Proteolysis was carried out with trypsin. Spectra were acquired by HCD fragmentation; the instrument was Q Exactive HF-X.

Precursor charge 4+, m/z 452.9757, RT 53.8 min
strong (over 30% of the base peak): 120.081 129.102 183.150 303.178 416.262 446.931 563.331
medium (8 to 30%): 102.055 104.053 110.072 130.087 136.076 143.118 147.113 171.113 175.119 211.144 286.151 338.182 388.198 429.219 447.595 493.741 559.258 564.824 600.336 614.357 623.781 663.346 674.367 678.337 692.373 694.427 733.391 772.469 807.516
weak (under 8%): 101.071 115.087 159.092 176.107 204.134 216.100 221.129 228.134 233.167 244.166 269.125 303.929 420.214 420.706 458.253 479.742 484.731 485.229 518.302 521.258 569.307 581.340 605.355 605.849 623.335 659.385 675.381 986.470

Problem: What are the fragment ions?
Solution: y1+ +R = 175.12; y2+ +Q = 303.18; y3+ +I = 416.26; y4+ +F = 563.33; y5+ +E = 692.37; b7++ = 429.22; b8+ +E = 986.47; b8++ = 493.74; b9++ +M = 559.26; b10++ +E = 623.78; y2-NH3+ = 286.15; y5-H2O+ = 674.37; b7-H2O++ = 420.21; b7-NH3++ = 420.71; b8-H2O++ = 484.73; b8-NH3++ = 485.23; internal SQ = 216.10; Imm-Q = 101.07; Imm-E = 102.06; Imm-M = 104.05; Imm-F = 120.08

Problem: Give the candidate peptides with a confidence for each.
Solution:
* RKPMSQEEMEFIQR | 0.99